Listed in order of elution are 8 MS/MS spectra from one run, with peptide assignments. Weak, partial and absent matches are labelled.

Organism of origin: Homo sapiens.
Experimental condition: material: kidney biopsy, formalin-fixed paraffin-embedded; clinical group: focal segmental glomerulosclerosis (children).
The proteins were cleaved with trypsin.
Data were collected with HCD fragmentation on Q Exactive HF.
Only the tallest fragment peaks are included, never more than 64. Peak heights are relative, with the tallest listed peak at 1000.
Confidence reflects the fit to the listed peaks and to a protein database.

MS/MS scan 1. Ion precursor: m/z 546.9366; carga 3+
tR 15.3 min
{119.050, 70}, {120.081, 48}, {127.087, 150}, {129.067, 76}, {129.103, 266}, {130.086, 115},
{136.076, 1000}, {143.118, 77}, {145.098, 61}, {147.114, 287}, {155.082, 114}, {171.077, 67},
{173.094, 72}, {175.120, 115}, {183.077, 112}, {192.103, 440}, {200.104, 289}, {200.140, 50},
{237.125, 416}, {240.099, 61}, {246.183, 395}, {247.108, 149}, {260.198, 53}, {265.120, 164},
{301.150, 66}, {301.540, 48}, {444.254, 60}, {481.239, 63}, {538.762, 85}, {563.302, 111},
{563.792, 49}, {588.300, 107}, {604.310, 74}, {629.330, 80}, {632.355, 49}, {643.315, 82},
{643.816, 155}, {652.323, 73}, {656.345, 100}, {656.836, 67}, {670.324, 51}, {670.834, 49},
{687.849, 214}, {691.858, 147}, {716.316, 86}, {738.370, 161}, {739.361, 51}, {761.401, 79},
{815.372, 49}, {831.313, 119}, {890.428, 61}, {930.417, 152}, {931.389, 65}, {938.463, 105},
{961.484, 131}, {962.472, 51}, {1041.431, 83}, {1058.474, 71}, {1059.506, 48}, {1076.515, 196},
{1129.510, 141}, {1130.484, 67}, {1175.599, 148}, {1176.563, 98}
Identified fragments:
- 129.103: y1-H2O+
- 130.086: y1-NH3+
- 136.076: immonium Y
- 145.098: internal TA-CO
- 147.114: y1+
- 155.082: internal TA-H2O
- 173.094: internal TA
- 200.104: internal AQ
- 237.125: a2+
- 246.183: y2+
- 247.108: b2-H2O+
- 265.120: b2+
- 301.150: internal TAQ
- 481.239: y8++
- 538.762: y9++
- 588.300: y10++
- 632.355: y5+
- 643.315: y11-H2O++
- 643.816: y11-NH3++
- 652.323: y11++
- 687.849: y12++
- 738.370: y13++
- 761.401: y6+
- 961.484: y8+
- 1059.506: y9-NH3+
- 1076.515: y9+
- 1175.599: y10+
ID: YTAQVDAEEK[Methyl]EDVK
Confidence: 50%
Other contenders: YTAQVDAEEKE[Methyl]DVK [20%]; YTAQVDAEEKED[Methyl]VK [15%]
The peaks do not settle the modification site.
Protein's organism: Homo sapiens; Observed mass: 1637.788 Da

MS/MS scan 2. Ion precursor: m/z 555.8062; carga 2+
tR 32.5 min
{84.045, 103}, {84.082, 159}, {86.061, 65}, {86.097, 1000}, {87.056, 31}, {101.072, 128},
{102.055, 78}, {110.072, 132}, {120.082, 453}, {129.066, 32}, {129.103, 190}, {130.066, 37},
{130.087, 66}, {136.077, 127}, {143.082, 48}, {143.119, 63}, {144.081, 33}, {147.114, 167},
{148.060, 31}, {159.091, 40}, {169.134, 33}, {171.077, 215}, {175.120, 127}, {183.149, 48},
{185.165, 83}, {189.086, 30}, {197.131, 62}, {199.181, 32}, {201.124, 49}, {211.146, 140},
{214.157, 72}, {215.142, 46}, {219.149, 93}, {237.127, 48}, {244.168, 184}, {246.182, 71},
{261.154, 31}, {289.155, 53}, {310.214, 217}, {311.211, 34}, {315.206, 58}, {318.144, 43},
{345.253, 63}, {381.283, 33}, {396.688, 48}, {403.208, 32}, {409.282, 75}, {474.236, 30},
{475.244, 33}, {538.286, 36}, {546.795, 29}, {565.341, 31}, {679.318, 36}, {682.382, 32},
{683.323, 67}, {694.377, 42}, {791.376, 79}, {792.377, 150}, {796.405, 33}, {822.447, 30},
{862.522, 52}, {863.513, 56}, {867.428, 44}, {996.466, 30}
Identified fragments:
- 84.045: immonium E-H2O
- 84.082: immonium K-NH3
- 86.097: immonium L/I
- 101.072: immonium Q
- 102.055: immonium E
- 110.072: immonium H
- 120.082: immonium F
- 129.103: y1-H2O+
- 130.087: y1-NH3+
- 147.114: y1+
- 244.168: y2+
- 289.155: b2+
- 315.206: y3+
- 403.208: y7-NH3++
- 474.236: b8-NH3++
- 546.795: prec-H2O++
- 565.341: y5+
- 683.323: b5+
- 694.377: y6+
- 796.405: b6+
- 822.447: y7+
- 867.428: b7+
ID: [Formyl]-FLQEHLAPK
Confidence: 85%
Modified residues: formylation on the N-terminus; Elemental formula: C52H79N13O14; Intensity explained: 53%; Cleavages seen: 7 of 8; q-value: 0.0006; Protein's organism: Homo sapiens; Observed mass: 1109.598 Da; Residues whose order the peaks leave open: F1-L2

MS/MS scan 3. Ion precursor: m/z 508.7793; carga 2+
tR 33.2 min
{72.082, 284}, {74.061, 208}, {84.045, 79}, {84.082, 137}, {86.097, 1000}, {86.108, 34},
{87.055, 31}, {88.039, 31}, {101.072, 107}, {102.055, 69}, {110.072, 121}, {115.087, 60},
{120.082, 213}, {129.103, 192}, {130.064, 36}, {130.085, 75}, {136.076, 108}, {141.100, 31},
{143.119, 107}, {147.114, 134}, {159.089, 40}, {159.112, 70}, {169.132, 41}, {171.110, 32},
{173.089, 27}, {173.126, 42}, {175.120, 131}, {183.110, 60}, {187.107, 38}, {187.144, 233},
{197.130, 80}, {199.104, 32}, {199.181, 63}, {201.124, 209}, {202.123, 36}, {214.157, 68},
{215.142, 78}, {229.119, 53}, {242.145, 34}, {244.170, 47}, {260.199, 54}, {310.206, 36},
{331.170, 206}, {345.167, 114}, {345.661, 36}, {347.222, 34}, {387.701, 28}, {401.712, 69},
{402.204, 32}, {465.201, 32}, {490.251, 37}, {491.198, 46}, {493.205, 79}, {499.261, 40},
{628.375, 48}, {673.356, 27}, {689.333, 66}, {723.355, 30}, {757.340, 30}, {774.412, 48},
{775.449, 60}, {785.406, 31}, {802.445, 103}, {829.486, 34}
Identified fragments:
- 74.061: immonium T
- 84.045: immonium E-H2O
- 84.082: immonium K-NH3
- 86.097: immonium L/I
- 102.055: immonium E
- 110.072: immonium H
- 120.082: immonium F
- 129.103: y1-H2O+
- 130.085: y1-NH3+
- 147.114: y1+
- 215.142: a2+
- 260.199: y2+
- 673.356: y5+
- 757.340: b6+
- 774.412: y6+
ID: [Formyl]-ITTHFELK
Confidence: 40%
Observed mass: 1015.544 Da

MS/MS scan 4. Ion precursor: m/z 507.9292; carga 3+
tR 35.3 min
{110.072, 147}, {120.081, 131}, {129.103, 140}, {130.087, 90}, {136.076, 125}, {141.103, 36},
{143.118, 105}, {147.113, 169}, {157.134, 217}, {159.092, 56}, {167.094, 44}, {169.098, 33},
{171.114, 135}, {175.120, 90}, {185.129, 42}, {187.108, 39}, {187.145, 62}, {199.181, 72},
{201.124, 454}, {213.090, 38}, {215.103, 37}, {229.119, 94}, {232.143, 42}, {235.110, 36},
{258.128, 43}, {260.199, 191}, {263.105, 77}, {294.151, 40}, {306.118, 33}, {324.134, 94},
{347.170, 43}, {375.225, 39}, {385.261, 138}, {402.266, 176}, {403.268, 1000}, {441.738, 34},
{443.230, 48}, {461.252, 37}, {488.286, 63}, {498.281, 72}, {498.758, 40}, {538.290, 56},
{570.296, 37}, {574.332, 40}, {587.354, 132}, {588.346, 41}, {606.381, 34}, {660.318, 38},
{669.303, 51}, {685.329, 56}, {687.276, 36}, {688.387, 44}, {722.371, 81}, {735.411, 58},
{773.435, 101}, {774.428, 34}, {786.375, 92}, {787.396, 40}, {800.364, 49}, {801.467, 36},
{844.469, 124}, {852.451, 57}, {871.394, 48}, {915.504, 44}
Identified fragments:
- 110.072: immonium H
- 120.081: immonium F
- 129.103: y1-H2O+
- 130.087: y1-NH3+
- 136.076: immonium Y
- 147.113: y1+
- 157.134: a2+
- 185.129: b2+
- 260.199: y2+
- 375.225: y3+
- 498.758: y8-H2O++
- 538.290: y4+
- 660.318: y10-H2O++
- 871.394: b7+
ID: ALEH[Carbamidomethyl]FTDLYDIK
Confidence: 50%
Other contenders: ALEHFTD[Carbamidomethyl]LYDIK [10%]; ALE[Carbamidomethyl]HFTDLYDIK [5%]; [Carbamidomethyl]-ALEHFTDLYDIK [5%]
The peaks do not settle the modification site.
Observed mass: 1520.766 Da

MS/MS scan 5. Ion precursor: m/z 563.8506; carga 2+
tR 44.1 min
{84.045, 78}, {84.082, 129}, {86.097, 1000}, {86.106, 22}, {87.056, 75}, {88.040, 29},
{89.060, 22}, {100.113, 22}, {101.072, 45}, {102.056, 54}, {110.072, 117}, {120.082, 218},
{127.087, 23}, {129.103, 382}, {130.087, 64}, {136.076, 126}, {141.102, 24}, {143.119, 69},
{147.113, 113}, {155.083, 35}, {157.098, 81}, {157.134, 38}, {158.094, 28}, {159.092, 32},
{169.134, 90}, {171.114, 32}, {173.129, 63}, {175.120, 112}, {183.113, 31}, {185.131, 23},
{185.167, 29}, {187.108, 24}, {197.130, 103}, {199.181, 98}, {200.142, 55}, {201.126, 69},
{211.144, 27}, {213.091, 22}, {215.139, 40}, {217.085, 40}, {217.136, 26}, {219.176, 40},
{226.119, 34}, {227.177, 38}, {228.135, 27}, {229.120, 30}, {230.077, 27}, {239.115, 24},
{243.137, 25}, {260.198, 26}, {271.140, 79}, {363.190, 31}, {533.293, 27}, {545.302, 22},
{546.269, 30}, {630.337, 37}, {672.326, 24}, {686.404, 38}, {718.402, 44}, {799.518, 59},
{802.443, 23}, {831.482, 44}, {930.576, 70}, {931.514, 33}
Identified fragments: no ion series assigned
ID: no peptide assigned
Observed mass: 1125.687 Da

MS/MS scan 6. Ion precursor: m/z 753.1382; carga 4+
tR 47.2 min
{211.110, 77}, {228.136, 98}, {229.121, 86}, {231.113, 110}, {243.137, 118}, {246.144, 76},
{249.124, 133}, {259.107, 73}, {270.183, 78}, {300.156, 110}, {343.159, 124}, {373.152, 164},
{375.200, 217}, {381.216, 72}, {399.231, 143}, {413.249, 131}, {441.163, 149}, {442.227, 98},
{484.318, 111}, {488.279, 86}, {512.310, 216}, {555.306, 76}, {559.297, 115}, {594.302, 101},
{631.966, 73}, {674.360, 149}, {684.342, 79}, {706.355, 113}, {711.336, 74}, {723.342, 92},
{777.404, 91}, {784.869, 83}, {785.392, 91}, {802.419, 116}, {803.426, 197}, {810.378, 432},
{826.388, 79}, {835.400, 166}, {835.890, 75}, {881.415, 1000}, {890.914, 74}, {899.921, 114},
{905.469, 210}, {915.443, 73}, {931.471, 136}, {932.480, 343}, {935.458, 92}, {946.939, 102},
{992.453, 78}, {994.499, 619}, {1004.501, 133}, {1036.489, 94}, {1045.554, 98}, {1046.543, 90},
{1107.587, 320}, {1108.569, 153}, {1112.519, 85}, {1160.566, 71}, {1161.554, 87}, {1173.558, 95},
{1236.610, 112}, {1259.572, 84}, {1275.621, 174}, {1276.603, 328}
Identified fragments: no ion series assigned
ID: unidentified
Observed mass: 3008.524 Da

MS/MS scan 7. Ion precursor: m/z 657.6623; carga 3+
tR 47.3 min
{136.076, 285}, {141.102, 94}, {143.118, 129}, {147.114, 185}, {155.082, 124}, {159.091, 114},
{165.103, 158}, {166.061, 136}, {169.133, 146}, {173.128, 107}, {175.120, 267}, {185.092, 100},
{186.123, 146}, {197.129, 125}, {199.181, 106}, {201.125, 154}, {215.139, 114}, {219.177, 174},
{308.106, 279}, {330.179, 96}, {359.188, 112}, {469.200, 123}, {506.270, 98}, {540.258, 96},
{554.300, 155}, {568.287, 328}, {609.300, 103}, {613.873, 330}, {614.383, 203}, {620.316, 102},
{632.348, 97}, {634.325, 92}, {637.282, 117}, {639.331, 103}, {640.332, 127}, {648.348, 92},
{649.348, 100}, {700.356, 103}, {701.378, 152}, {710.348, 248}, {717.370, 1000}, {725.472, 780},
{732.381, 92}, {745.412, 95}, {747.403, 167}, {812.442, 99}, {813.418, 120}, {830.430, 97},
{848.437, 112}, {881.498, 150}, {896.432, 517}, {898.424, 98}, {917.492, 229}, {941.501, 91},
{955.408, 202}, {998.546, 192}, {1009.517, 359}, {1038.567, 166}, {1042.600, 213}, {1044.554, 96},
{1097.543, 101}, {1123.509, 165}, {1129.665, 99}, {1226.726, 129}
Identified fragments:
- 159.091: immonium W
- 166.061: b1+
- 175.120: y1+
- 359.188: y6++
- 469.200: b9-H2O++
- 506.270: y4+
- 620.316: y5+
- 637.282: b6-H2O+
- 717.370: y6+
- 812.442: y7-H2O+
- 813.418: y7-NH3+
- 917.492: y8+
- 955.408: b9+
- 998.546: y9-H2O+
- 1123.509: b11-H2O+
ID: [Formyl]-HTAMVSWGGVSIPNSPFR
Confidence: 30%
Other contenders: HTAMVS[Formyl]WGGVSIPNSPFR [5%]
The peaks do not settle the modification site.
Observed mass: 1969.965 Da

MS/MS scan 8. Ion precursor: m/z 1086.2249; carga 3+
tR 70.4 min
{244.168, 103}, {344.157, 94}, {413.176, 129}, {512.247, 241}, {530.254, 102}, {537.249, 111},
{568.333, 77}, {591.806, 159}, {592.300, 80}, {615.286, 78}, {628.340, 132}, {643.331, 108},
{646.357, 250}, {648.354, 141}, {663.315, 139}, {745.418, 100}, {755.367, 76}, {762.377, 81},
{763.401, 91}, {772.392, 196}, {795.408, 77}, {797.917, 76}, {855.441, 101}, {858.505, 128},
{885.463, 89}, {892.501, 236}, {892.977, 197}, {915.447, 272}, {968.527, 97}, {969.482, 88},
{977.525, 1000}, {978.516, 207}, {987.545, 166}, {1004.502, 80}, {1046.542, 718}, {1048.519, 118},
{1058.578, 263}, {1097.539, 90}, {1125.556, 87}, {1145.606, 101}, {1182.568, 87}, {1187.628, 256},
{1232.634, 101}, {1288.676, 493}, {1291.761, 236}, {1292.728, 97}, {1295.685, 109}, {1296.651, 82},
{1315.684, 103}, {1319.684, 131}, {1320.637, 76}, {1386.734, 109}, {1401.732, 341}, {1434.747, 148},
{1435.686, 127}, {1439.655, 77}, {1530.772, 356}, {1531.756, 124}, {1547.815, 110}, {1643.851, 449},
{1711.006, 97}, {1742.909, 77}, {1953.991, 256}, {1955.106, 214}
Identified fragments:
- 537.249: y5+
- 591.806: b11++
- 648.354: b12++
- 745.418: y7-H2O+
- 797.917: b15++
- 855.441: b16++
- 915.447: b8+
- 969.482: b18++
- 1004.502: b19-NH3++
- 1046.542: y10+
- 1097.539: b21-NH3++
- 1145.606: y11+
- 1232.634: y12+
- 1295.685: b12+
- 1319.684: y13+
- 1434.747: y28++
- 1530.772: y15-NH3+
- 1531.756: y29++
ID: GHH[Carbamidomethyl]VAQLDPLGILDADLDSSVPADIISSTDK
Confidence: 15%
Other contenders: GH[Carbamidomethyl]HVAQLDPLGILDADLDSSVPADIISSTDK [15%]
The peaks do not settle the modification site.
Observed mass: 3255.653 Da